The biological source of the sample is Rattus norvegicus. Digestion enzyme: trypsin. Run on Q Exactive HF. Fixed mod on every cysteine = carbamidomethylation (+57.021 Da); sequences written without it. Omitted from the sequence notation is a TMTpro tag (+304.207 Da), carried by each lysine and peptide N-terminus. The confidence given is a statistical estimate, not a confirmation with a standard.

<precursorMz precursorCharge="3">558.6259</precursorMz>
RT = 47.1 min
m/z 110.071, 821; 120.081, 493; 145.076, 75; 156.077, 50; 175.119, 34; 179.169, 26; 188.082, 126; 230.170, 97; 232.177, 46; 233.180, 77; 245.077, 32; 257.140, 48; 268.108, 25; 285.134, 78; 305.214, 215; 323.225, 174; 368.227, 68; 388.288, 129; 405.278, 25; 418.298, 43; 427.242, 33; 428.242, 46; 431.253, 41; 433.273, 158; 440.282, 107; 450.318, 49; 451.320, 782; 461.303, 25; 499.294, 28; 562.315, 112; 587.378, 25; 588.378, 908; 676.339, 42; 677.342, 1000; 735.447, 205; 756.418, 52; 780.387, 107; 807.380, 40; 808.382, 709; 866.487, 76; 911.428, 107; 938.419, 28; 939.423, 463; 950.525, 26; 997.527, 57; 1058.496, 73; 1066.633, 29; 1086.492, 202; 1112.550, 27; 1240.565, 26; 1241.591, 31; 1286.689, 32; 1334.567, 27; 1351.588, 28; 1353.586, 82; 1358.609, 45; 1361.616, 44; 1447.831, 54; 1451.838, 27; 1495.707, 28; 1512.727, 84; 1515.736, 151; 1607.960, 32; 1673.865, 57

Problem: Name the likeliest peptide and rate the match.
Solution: QEDMMFHK, probability 99%

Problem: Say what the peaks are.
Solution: 677.342 -> b3; 588.378 -> y2; 110.071 -> imm H; 451.320 -> y1; 808.382 -> b4; 120.081 -> imm F; 939.423 -> b5; 305.214 -> whole tag; 735.447 -> y3; 1086.492 -> b6; 433.273 -> b1; 562.315 -> b2; 911.428 -> a5; 780.387 -> a4; 285.134 -> int(FH); 866.487 -> y4; 1058.496 -> a6; 368.227 -> y3²⁺; 997.527 -> y5; 1673.865 -> parent; 257.140 -> int(FH-CO); 245.077 -> int(ED); 1241.591 -> y7; 1112.550 -> y6; 405.278 -> a1

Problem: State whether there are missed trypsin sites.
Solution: Zero.